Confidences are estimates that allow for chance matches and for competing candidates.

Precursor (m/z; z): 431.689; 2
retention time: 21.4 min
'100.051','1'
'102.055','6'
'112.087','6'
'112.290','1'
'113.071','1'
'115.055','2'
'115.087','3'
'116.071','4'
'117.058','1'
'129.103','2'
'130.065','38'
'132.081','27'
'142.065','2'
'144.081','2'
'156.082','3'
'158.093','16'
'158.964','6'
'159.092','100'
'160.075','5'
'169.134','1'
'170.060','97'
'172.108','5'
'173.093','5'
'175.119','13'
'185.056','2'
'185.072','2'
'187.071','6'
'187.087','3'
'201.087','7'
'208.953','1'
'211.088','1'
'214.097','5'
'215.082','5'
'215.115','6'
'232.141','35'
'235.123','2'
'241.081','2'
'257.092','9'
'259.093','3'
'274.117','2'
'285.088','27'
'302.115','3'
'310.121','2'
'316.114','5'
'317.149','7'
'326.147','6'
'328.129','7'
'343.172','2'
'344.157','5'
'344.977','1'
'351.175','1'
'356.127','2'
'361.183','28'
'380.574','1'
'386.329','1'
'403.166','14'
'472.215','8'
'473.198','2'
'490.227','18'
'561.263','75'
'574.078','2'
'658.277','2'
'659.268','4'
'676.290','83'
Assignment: WDAEEGR 0.99
Modified residues: none
Elemental formula: C36H51N11O14
Explained intensity: 59%
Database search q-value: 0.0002
Marked peaks: 102.055 = imm. E, 112.087 = imm. R-17, 158.093 = y1-17, 159.092 = imm. W, 173.093 = internal AE-28, 175.119 = y1, 187.071 = internal DA, 201.087 = internal AE, 215.115 = y2-17, 232.141 = y2, 241.081 = internal EE-18, 259.093 = internal EE, 274.117 = a2, 302.115 = b2, 316.114 = internal DAE, 343.172 = y3-18, 344.157 = y3-17, 361.183 = y3, 472.215 = y4-18, 473.198 = y4-17, 490.227 = y4, 561.263 = y5, 658.277 = y6-18, 659.268 = y6-17, 676.290 = y6

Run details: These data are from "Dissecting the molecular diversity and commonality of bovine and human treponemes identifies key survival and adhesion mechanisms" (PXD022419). Recorded for this sample: organism: Treponema pedis; material: cell pellet. The enzyme used for digestion was trypsin. The data come from Q Exactive.